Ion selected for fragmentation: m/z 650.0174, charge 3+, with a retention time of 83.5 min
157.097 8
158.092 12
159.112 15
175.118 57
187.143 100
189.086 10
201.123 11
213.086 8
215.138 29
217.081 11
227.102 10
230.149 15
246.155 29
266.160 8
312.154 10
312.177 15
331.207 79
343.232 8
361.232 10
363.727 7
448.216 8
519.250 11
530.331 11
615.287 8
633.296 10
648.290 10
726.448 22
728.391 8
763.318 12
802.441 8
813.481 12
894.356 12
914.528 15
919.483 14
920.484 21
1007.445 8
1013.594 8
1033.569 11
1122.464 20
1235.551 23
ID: DTLFQSDKVTSPVLLER 90%
Mods: none
Formula: C86H142N22O29
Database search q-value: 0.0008
Source protein: Neurofilament protein (NF220, Q25388)
Protein positions: 654-670
Order not shown by the fragments: D1-T2, L3-K8, P12-V13, L14-E16
Peak assignments:
y1-NH3+	158.092
y1+	175.118
a2+	189.086
b2+	217.081
b3-H2O+	312.154
y6++	363.727
y4+	530.331
y6+	726.448
y7+	813.481
y8+	914.528
y9+	1013.594
Probable second peptide in the scan: TIGVITKLDLMDEGTDAR, charge 3, m/z 650.01; its peaks: b2+ 215.138, y2+ 246.155, y5+ 519.250, y6+ 648.290, y7+ 763.318, y8+ 894.356, y9+ 1007.445, y10+ 1122.464, y11+ 1235.551

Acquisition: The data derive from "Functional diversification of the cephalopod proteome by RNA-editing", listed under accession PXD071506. The study's record names Homo sapiens and Doryteuthis pealeii. Multi-protease digestion for abundance proteomics, phosphopeptide enrichment, and solvent-shift protein stability assays; LC-MS/MS on an Orbitrap Exploris 480. The peptides come from proteins digested with trypsin. The fragmentation method was HCD, and the measurements were made on Orbitrap Exploris 480.